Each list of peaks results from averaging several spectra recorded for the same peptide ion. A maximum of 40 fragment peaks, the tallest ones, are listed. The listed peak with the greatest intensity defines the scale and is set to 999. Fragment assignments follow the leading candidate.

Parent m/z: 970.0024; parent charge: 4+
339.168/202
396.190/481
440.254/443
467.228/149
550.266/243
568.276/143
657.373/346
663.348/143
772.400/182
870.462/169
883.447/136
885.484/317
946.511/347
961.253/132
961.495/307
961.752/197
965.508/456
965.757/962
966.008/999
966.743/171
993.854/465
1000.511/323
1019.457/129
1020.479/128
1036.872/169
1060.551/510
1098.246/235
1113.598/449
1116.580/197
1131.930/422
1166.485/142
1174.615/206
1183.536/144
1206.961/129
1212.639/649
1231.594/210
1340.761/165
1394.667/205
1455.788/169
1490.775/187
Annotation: 966.008 [p-NH3++++ 13C], 965.757 [p-NH3++++], 1060.551 [y(28)+++], 396.190 [b(4)-NH3], 993.854 [y(26)+++], 965.508 [p-H2O++++], 1113.598 [y(10)], 1131.930 [y(30)+++], 657.373 [y(6)], 1000.511 [y(9)], 885.484 [y(8)], 961.495 [y(25)+++], 1098.246 [y(29)+++], 1174.615 [y(32)+++], 339.168 [b(3)-NH3], 772.400 [y(7)], 1036.872 [y(27)+++], 870.462 [y(15)++], 1455.788 [y(13)], 1340.761 [y(12)], 467.228 [b(5)-NH3], 568.276 [b(6)-NH3]
Shortlist: {"QLNGATIAEPAPYRDIQGLEHFDKVIDIDQSPIGR": "high"}
Modifications: none; Elemental formula: C171H270N48O55; Theoretical neutral mass: 3875.9806 Da; Protein: UvrABC system protein A (uvrA, P0A698); Residues: 661-695; Organism: Escherichia coli; Order not fixed by the main ion series: Q1-N3, G4-A5, A11-E20, H21-F22, K24-V25, Q30-R35

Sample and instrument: The sample derives from Escherichia coli. Fragmented by HCD.